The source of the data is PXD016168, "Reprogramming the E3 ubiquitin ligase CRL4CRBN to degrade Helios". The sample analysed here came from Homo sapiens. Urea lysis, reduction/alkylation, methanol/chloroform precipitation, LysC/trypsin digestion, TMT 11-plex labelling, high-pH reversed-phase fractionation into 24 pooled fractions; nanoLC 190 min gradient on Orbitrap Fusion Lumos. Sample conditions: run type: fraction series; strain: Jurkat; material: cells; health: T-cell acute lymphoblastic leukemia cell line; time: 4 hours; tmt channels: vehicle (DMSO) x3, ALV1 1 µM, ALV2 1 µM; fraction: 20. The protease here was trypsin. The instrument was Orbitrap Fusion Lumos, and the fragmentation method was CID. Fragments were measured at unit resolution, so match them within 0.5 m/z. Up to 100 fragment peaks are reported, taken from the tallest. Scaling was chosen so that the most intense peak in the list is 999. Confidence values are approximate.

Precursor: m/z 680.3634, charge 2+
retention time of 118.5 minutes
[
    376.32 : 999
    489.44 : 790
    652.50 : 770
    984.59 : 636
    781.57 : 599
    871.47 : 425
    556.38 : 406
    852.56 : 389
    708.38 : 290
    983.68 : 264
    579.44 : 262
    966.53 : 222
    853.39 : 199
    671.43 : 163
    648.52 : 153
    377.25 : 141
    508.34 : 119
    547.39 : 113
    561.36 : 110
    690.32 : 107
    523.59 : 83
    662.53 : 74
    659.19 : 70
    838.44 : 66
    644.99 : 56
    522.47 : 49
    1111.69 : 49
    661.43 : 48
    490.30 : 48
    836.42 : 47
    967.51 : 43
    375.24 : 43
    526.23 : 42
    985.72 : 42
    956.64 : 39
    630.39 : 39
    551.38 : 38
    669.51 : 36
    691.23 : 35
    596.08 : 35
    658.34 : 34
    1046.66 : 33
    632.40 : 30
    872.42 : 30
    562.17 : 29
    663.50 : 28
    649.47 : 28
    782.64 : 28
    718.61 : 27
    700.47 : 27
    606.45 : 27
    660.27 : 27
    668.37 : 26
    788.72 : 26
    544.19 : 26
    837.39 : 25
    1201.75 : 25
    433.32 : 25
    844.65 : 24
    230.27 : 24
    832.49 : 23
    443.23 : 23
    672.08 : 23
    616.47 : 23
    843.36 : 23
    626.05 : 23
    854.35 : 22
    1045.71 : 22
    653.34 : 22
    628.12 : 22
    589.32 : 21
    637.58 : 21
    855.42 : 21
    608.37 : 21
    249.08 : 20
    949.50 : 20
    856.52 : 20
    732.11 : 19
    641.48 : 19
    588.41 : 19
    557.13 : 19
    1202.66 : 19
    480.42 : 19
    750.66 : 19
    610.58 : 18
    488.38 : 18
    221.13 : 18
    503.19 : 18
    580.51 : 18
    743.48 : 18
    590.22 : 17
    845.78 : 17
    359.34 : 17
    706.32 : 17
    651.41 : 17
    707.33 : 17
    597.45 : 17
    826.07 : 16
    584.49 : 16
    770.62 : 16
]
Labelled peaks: 376.32 = y1, 377.25 = b3, 489.44 = y2, 508.34 = b4, 547.39 = y7-H2O²⁺, 551.38 = a5, 556.38 = y7²⁺, 561.36 = b5-H2O, 562.17 = b5-H2O M+1, 579.44 = b5, 580.51 = b5 M+1, 652.50 = y3, 653.34 = y3 M+1, 671.43 = precursor-H2O²⁺, 690.32 = b6-H2O, 691.23 = b6-H2O M+1, 708.38 = b6, 781.57 = y4, 782.64 = y4 M+1, 852.56 = y5, 871.47 = b7, 872.42 = b7 M+1, 966.53 = b8-H2O, 983.68 = y6, 984.59 = b8, 985.72 = b8 M+1, 1111.69 = y7
Sequences that fit: {"TFQMAEYLK[TMT6plex]": "99%"}
Formula: C60[13C]4H99N12[15N]O17S
Precursor mass error: +1.1 ppm
Backbone bonds with an ion: 7 of 8
Organism: Homo sapiens
Neutral mass: 1358.712 Da